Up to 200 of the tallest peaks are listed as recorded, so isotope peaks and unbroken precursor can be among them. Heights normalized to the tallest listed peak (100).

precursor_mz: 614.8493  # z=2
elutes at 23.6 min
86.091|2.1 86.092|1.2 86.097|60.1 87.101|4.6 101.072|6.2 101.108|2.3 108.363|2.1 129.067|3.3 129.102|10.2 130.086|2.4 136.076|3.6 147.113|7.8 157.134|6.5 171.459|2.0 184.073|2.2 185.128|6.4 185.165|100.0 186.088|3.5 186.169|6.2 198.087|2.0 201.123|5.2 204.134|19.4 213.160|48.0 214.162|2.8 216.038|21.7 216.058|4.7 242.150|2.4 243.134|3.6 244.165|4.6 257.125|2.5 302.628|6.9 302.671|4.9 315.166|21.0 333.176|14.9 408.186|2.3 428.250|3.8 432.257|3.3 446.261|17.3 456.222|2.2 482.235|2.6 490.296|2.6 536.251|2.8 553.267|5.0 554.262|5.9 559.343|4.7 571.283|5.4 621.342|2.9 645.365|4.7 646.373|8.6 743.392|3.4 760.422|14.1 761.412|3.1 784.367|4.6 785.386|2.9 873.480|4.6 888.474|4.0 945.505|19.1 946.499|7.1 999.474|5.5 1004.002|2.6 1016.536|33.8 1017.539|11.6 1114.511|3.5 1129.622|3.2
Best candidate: VLAGQNSLIEGK (high)
Theoretical neutral mass: 1227.6823 Da | Precursor error: +1.4 ppm | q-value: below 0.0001 | From protein: F-actin-capping protein subunit alpha (EmuJ_000989000, A0A068YFS1) | Organism: Echinococcus multilocularis | Observed mass: 1227.684 Da | Order not fixed by the main ion series: none
Assigned peaks:
86.097  L/I immonium
87.101  L/I immonium+i
101.072  Q immonium
101.108  K immonium
129.067  int(AG)
129.102  y1-H2O
130.086  y1-NH3
147.113  y1
157.134  int(LA-CO)
185.128  int(LA)
185.165  a2
186.088  int(GQ)
186.169  a2+i
201.123  int(SL)
204.134  y2
213.160  b2
214.162  b2+i
242.150  int(LAG)
243.134  int(IE)
257.125  int(AGQ)
315.166  y3-H2O
333.176  y3
428.250  y4-H2O
446.261  y4
559.343  y5
646.373  y6
743.392  y7-NH3
760.422  y7
888.474  y8
945.505  y9
1016.536  y10
1017.539  y10+i
1129.622  y11

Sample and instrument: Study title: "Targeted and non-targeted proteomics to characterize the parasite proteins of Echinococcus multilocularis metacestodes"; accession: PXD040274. This sample is of Echinococcus multilocularis origin. Digestion was done with trypsin. Precursor fragmentation: HCD.